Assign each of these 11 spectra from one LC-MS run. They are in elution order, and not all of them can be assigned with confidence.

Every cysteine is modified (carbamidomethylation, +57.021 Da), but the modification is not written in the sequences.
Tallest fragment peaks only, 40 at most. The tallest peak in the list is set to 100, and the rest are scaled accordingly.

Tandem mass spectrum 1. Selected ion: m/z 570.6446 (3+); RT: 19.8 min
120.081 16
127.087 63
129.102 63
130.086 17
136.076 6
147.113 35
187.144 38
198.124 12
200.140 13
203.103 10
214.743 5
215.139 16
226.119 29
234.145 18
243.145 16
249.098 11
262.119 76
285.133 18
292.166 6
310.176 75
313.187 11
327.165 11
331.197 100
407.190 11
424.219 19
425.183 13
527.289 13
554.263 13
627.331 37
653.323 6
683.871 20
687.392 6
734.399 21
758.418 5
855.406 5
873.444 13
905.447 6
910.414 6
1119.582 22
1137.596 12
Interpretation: AK(carb)TLAETHQEKVPSK [leaning]; else (carb)-AKTLAETHQEKVPSK [doubtful]
Positional isomers that this scan does not fully resolve.
Protein match: Uncharacterized protein (DPMN_187041, A0A9D4I8P9)
Peak labels (best match):
- 129.102: y1-H2O+
- 130.086: y1-NH3+
- 147.113: y1+
- 226.119: b2-NH3+
- 234.145: y2+
- 243.145: b2+
- 313.187: y3-H2O+
- 327.165: b3-NH3+
- 331.197: y3+
- 527.289: y9++
- 627.331: y11++
- 683.871: y12++
- 734.399: y13++

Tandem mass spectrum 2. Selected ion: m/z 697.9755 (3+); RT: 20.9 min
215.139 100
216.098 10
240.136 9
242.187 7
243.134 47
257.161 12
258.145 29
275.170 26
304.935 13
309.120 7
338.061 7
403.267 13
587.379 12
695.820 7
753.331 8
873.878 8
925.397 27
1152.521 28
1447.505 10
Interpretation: LESQEDTHGDDM(diox)DALKQK [doubtful]
Peak labels:
- 215.139: a2+
- 216.098: int(SQ)
- 242.187: int(LK)
- 243.134: b2+
- 257.161: y2-H2O+
- 258.145: y2-NH3+
- 275.170: y2+
- 403.267: y3+
- 695.820: y12++
- 753.331: y13++
- 925.397: y16++
- 1152.521: y10+

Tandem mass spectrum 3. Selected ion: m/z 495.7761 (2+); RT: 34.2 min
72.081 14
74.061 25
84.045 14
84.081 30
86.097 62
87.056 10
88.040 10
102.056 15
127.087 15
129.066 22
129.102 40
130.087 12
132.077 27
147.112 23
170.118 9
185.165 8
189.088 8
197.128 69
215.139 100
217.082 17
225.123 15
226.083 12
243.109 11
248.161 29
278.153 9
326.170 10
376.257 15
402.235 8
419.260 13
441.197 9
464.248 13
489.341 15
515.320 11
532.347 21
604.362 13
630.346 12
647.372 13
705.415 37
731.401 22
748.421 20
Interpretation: EITDLK(carb)TK [fairly confident]
Mods: carbamylation on K6
Chemical formula: C42H75N11O16
Peak labels:
- 74.061: T immonium
- 84.045: E-H2O immonium
- 84.081: K-NH3 immonium
- 86.097: L/I immonium
- 88.040: D immonium
- 102.056: a1+
- 129.102: y1-H2O+
- 130.087: y1-NH3+
- 147.112: y1+
- 189.088: int(TD-CO)
- 215.139: a2+
- 217.082: int(TD)
- 225.123: b2-H2O+
- 248.161: y2+
- 326.170: b3-H2O+
- 402.235: y3-NH3+
- 419.260: y3+
- 441.197: b4-H2O+
- 515.320: y4-NH3+
- 532.347: y4+
- 630.346: y5-NH3+
- 647.372: y5+
- 731.401: y6-NH3+
- 748.421: y6+

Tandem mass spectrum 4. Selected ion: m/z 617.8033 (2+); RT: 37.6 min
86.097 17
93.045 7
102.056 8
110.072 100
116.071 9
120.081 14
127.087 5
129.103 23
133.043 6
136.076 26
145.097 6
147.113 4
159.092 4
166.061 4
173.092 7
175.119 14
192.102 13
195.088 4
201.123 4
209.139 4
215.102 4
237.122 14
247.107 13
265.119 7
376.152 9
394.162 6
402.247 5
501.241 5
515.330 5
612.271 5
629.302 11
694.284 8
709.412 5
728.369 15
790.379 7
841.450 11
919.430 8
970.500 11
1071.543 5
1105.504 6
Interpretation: YTELVQRN(deam)GGP [fairly confident]
Mods: deamidation on N8
Chemical formula: C53H83N15O19
Protein match: Uncharacterized protein (DPMN_109762, A0A9D4KAV0)
Peak labels:
- 86.097: L/I immonium
- 102.056: E immonium
- 116.071: y1+
- 136.076: Y immonium
- 173.092: y2+
- 237.122: a2+
- 247.107: b2-H2O+
- 265.119: b2+
- 376.152: b3-H2O+
- 394.162: b3+
- 501.241: y5+
- 612.271: y6-NH3+
- 629.302: y6+
- 728.369: y7+
- 841.450: y8+
- 970.500: y9+
- 1071.543: y10+

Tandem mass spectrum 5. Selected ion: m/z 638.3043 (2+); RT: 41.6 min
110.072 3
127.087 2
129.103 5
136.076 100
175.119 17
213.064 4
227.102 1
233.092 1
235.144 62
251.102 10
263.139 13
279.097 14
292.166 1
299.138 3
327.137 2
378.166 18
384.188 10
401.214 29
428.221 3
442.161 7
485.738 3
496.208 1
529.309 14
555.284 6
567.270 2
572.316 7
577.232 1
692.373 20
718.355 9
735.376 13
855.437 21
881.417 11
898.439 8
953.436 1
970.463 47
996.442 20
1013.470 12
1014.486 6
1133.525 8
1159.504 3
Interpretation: no confident match

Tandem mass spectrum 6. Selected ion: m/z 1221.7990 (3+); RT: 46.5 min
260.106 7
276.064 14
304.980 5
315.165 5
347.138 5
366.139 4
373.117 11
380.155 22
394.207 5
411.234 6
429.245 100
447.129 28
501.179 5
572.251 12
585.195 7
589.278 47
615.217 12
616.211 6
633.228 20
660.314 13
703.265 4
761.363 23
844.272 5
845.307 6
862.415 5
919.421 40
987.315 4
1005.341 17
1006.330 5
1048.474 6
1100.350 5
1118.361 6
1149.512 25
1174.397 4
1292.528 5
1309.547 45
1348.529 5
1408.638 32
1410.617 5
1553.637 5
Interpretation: SVCDGNPDCPDGSDESN(deam)CSSIVCTEGTTACPQGK isolated at M+1 [leaning]; else SVCDGNPDCPDGSDESNCSSIVCTEGTTACPQGK isolated at M+2 [doubtful]
Either deamidation, or the instrument picked a heavier isotope.
Protein match: Ig-like domain-containing protein (DPMN_161656, A0A9D4EQ48)
Peak labels (best match):
- 260.106: int(VC)
- 276.064: int(CD)
- 315.165: y3-NH3+
- 347.138: b3+
- 373.117: int(PDC)
- 411.234: y4-H2O+
- 429.245: y4+
- 447.129: int(CDGN)
- 501.179: b5-H2O+
- 572.251: y5-NH3+
- 585.195: int(PDCPD)
- 589.278: y5+
- 615.217: b6-H2O+
- 616.211: b6-NH3+
- 633.228: b6+
- 660.314: y6+
- 761.363: y7+
- 845.307: b8+
- 862.415: y8+
- 919.421: y9+
- 987.315: b9-H2O+
- 1005.341: b9+
- 1048.474: y10+
- 1149.512: y11+
- 1292.528: y12-NH3+
- 1309.547: y12+
- 1408.638: y13+

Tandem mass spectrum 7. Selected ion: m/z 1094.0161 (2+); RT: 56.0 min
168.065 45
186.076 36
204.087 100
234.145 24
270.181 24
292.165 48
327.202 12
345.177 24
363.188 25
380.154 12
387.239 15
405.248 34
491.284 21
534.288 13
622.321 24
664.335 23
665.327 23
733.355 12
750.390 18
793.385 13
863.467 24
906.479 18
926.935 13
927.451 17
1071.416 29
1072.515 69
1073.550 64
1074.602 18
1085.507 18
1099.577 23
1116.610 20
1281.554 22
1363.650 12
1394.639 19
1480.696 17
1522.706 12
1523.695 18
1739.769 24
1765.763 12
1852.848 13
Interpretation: YKLGSDCSCPILQMK(carb)ESK [fairly confident]
Mods: carbamylation on K15
Chemical formula: C91H151N25O31S3
Protein match: Uncharacterized protein (DPMN_108189, A0A9D4QKP6)
Peak labels:
- 234.145: y2+
- 292.165: b2+
- 345.177: y3-H2O+
- 363.188: y3+
- 387.239: b3-H2O+
- 405.248: b3+
- 534.288: y4+
- 664.335: b6+
- 665.327: y5+
- 793.385: y6+
- 906.479: y7+
- 1071.416: b9+
- 1085.507: parent-NH3++
- 1099.577: y9-NH3+
- 1116.610: y9+
- 1281.554: b11+
- 1363.650: y11+
- 1394.639: b12+
- 1522.706: b13+
- 1523.695: y12+
- 1765.763: y15-NH3+

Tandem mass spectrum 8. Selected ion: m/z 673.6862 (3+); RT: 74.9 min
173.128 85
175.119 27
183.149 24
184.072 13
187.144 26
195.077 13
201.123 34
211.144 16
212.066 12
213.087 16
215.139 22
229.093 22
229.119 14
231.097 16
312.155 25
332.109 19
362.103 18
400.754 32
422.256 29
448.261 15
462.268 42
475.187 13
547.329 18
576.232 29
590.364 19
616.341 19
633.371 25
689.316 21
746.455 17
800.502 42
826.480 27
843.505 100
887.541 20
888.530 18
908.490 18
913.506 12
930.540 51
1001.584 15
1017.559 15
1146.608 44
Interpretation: LTDDMIVETASPLK(carb)SSIR [fairly confident]
Mods: carbamylation on K14
Chemical formula: C85H147N23O31S
Peak labels:
- 173.128: int(SI-CO)
- 175.119: y1+
- 183.149: int(PL-CO)
- 187.144: a2+
- 201.123: int(SI)
- 211.144: int(PL)
- 213.087: int(ET-H2O)
- 215.139: b2+
- 229.119: int(VE)
- 231.097: int(ET)
- 312.155: b3-H2O+
- 332.109: int(TDD)
- 362.103: int(DDM)
- 422.256: y7++
- 462.268: y4+
- 475.187: int(DDMI)
- 576.232: b5+
- 616.341: y11++
- 633.371: y5+
- 689.316: b6+
- 746.455: y6+
- 826.480: y7-NH3+
- 843.505: y7+
- 913.506: y8-NH3+
- 930.540: y8+
- 1001.584: y9+

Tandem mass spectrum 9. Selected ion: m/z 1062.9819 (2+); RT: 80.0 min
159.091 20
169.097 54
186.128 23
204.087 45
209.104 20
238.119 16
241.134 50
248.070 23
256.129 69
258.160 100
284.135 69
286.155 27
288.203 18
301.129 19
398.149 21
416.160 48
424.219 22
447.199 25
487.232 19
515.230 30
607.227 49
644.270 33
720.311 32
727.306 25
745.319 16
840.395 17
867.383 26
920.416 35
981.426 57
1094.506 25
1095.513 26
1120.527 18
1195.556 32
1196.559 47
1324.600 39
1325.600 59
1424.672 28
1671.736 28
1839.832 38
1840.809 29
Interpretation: WVPASCVETIN(deam)FLCYHAG [doubtful]; else WVPASCVETLN(deam)FLCYHAG [doubtful]
Leucine and isoleucine cannot be told apart here.
Peak labels (best match):
- 159.091: W immonium
- 209.104: int(HA)
- 258.160: a2+
- 284.135: y3+
- 286.155: b2+
- 447.199: y4+
- 607.227: y5+
- 720.311: y6+
- 867.383: y7+
- 920.416: y16++
- 981.426: b16-NH3++
- 1095.513: y9+
- 1196.559: y10+
- 1325.600: y11+
- 1424.672: y12+
- 1671.736: y14+
- 1839.832: y16+

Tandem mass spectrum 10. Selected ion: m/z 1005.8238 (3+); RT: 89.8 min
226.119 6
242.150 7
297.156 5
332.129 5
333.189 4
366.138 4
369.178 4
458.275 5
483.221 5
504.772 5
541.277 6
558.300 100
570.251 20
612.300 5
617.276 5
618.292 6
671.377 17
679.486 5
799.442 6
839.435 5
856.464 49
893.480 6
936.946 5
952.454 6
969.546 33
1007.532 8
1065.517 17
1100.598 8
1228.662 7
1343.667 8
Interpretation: GEPAQGTDPVLTMEMIDQMIGQIPQGTR isolated at M+2 [fairly confident]
Mods: none
Chemical formula: C126H209N35O44S3
Protein match: Chitin-binding type-2 domain-containing protein (DPMN_064731, A0A9D4CE42)
Peak labels:
- 226.119: int(PQ)
- 242.150: int(QI)
- 297.156: int(PAQ)
- 333.189: y3+
- 483.221: b5+
- 541.277: y5-NH3+
- 558.300: y5+
- 570.251: int(PAQGTD)
- 671.377: y6+
- 799.442: y7+
- 839.435: y8-NH3+
- 856.464: y8+
- 952.454: b10+
- 969.546: y9+
- 1065.517: b11+
- 1100.598: y10+
- 1228.662: y11+
- 1343.667: y12+

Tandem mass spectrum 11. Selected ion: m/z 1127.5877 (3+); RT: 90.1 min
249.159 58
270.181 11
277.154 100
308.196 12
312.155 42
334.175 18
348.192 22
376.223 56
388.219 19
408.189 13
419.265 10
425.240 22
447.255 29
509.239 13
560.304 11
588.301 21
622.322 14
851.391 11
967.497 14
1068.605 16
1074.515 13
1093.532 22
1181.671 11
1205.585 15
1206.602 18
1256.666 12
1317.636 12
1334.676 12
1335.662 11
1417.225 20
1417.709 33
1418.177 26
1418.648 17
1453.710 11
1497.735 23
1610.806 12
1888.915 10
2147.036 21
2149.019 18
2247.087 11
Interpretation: YLVVAPDVLYVGAMN(deam)YLYQLNKNDLTCTK isolated at M+1 [fairly confident]
Mods: deamidation on N15
Chemical formula: C154H239N35O46S2
Protein match: Sema domain-containing protein (DPMN_115823, A0A9D4QSU3)
Peak labels:
- 249.159: a2+
- 270.181: int(VVA)
- 277.154: b2+
- 312.155: int(PDV)
- 376.223: b3+
- 408.189: y3+
- 425.240: int(PDVL)
- 509.239: y4+
- 588.301: int(PDVLY)
- 622.322: y5+
- 851.391: y7+
- 1074.515: y18++
- 1093.532: y9+
- 1205.585: y20++
- 1206.602: y10+
- 1317.636: y11-NH3+
- 1334.676: y11+
- 1497.735: y12+
- 1610.806: y13+
- 1888.915: y15+
- 2247.087: y19+

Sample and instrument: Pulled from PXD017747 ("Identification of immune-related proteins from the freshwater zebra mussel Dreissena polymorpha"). The sample material stems from Dreissena polymorpha. Proteins were proteolysed with trypsin. What were the spectra measured on? Q Exactive HF.